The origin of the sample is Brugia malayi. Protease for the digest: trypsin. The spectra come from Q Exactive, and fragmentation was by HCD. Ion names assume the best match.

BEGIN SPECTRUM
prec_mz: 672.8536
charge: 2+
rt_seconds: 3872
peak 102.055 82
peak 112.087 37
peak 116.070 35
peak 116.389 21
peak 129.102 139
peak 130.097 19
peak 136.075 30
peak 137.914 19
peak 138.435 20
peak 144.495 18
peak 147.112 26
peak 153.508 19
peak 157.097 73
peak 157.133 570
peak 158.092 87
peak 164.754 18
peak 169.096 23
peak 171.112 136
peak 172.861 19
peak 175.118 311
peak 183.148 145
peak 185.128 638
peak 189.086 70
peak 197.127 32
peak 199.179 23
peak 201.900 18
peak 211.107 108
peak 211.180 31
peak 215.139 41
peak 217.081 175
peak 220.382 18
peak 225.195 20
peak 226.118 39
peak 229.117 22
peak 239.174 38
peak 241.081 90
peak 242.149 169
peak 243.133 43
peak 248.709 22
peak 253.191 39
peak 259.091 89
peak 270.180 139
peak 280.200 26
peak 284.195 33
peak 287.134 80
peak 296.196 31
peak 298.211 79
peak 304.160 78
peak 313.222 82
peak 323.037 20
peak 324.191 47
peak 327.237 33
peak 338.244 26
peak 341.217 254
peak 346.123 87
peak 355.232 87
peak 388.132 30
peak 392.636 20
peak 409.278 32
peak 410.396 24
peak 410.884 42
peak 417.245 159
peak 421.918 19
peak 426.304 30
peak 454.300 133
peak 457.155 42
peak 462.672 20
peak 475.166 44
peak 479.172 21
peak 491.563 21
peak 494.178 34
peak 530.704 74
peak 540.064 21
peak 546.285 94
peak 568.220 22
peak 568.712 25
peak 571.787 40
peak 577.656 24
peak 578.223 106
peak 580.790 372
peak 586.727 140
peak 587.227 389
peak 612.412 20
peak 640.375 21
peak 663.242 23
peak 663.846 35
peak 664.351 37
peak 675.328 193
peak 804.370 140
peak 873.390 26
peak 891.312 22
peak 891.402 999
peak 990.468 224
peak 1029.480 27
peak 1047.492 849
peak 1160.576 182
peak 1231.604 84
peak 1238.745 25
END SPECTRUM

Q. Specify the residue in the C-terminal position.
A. R = arginine.

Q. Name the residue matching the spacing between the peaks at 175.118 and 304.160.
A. The distance between the peaks is 129.042, which fits the residue mass of glutamate (E), 129.043.

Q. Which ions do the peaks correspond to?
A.
ion	m/z
y1 +R	175.118
y2 +E	304.160
y3 +I	417.245
y4 +E	546.285
y5 +E	675.328
y6 +E	804.370
y7 +S	891.402
y8 +V	990.468
y9 +G	1047.492
y10 +I	1160.576
y10++	580.790
y11 +A	1231.604
b2 +LA	185.128
b3 +I	298.211
b4 +G	355.232
b5 +V	454.300
y1-NH3	158.092
y2-NH3	287.134
y7-H2O	873.390
y9-H2O	1029.480
y10-H2O++	571.787
b3-H2O	280.200
a2	157.133
a4	327.237
a5	426.304
precursor-H2O++	663.846
int GV-CO	129.102
int GV	157.097
int IG	171.112
int SE-CO	189.086
int EI-CO	215.139
int SE	217.081
int EE-H2O	241.081
int AIG	242.149
int EI	243.133
int EE	259.091
int IGV	270.180
int AIGV	341.217
int SEE	346.123
int EEE	388.132
int SEEE	475.166
imm E	102.055
imm R-NH3	112.087
precursor-H2O++ iso1	664.351

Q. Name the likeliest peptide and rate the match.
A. LAIGVSEEEIER
Conf.: high

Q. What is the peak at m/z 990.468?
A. The ion at m/z 990.468 is y8, corresponding to the last 8 residues (VSEEEIER), charge 1+.